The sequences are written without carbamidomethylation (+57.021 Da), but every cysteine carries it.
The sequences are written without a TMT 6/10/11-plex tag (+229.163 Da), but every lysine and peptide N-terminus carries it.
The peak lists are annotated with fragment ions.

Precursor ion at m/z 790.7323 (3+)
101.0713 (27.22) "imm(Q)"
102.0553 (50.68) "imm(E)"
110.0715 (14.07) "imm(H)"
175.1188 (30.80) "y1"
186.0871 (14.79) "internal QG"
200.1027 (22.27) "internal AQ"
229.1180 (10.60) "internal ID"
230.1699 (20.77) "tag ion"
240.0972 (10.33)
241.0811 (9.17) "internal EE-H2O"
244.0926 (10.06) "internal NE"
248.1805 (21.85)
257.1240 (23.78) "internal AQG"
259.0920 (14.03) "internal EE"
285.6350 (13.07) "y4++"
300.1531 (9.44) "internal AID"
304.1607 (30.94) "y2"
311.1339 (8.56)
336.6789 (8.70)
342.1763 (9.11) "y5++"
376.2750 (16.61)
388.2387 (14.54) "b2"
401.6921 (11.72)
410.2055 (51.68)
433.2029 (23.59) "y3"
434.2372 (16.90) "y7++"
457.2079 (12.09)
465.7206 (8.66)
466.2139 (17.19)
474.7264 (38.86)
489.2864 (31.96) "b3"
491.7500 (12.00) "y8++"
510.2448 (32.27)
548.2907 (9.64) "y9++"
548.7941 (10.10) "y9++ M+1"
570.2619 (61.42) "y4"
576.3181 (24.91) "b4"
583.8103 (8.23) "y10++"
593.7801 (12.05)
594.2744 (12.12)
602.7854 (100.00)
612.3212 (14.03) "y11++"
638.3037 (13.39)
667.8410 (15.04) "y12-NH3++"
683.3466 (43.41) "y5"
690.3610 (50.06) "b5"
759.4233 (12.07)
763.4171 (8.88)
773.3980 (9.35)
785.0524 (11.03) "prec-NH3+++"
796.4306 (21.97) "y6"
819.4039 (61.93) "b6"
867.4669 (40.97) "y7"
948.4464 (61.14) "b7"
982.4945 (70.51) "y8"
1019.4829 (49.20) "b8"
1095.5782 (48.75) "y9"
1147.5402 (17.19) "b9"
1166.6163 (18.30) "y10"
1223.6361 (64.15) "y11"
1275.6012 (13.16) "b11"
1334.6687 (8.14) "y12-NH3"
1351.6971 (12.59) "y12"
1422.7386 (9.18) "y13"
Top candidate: SATSNEEAQGAIDALLHEER, confident
Modifications: only the fixed ones; Molecular formula: C95[13C]4H161N28[15N]O38; Calculated mass: 2369.1662 Da; Matched intensity: 74%; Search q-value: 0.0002; Source protein: Acetate--CoA ligase (acs, A0ABX6NGL9); Location: 14-33; Residues the ladder does not order: S1-A2

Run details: Sample from Oceanidesulfovibrio marinus. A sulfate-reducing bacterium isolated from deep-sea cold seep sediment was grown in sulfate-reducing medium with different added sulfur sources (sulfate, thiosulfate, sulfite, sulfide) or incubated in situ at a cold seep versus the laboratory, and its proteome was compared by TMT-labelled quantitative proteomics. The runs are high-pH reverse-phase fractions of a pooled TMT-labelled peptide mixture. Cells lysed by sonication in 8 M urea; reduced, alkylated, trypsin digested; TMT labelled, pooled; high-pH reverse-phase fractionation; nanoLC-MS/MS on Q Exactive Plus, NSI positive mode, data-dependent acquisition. Experimental condition: run type: fraction series; strain: CS1; material: cells. Proteolysis: trypsin. MS2 spectra: HCD, acquired on Q Exactive Plus.